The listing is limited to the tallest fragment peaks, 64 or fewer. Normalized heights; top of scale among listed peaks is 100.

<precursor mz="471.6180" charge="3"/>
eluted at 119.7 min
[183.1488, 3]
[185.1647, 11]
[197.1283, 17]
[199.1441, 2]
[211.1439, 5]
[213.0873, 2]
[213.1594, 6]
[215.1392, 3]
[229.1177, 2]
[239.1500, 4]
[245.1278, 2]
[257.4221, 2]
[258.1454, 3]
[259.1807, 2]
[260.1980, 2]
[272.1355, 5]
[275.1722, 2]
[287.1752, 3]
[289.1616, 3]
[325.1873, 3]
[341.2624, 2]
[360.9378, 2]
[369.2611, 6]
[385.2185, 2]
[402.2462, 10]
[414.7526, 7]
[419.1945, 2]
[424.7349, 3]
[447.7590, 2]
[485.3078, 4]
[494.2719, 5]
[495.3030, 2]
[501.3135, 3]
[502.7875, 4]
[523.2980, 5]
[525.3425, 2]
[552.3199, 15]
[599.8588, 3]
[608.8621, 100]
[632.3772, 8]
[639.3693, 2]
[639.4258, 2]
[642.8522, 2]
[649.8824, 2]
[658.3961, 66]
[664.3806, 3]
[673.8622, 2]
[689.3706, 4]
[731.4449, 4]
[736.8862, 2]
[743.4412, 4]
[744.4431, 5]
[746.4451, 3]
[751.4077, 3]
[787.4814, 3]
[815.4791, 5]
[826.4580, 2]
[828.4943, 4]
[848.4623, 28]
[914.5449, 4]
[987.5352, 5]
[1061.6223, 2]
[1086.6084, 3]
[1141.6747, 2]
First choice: PVLVRPSYVLGGR [near certain]
Precursor mass error: +1.6 ppm; Intensity explained: 71%; Backbone bonds with an ion: 10 of 12; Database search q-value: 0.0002; Precursor neutral mass: 1411.832 Da; Peptide ends: one end was not made by the enzyme; Order not fixed by the main ion series: G11-R13
Interpreted peaks: y3 at 289.16, y4 at 402.25, y5 at 501.31, y6 at 664.38, y7 at 751.41, y8 at 848.46, y8^2+ at 424.73, y9^2+ at 502.79, y10^2+ at 552.32, y11^2+ at 608.86, y12^2+ at 658.40, b2 at 197.13, y3-NH3 at 272.14, y4-NH3 at 385.22, y9-NH3 at 987.54, y9-NH3^2+ at 494.27, y10-NH3 at 1086.61, y11-H2O^2+ at 599.86, y12-NH3^2+ at 649.88, b8-H2O^2+ at 447.76, VL-CO internal at 185.16, VL internal at 213.16, LVR internal at 369.26

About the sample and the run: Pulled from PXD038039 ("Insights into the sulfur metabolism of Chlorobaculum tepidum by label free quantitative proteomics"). Sample origin: Chlorobaculum tepidum TLS. Sample details: material: whole cell lysate; time: 40 hours post incubation. Protease used: trypsin. The method of fragmentation was HCD.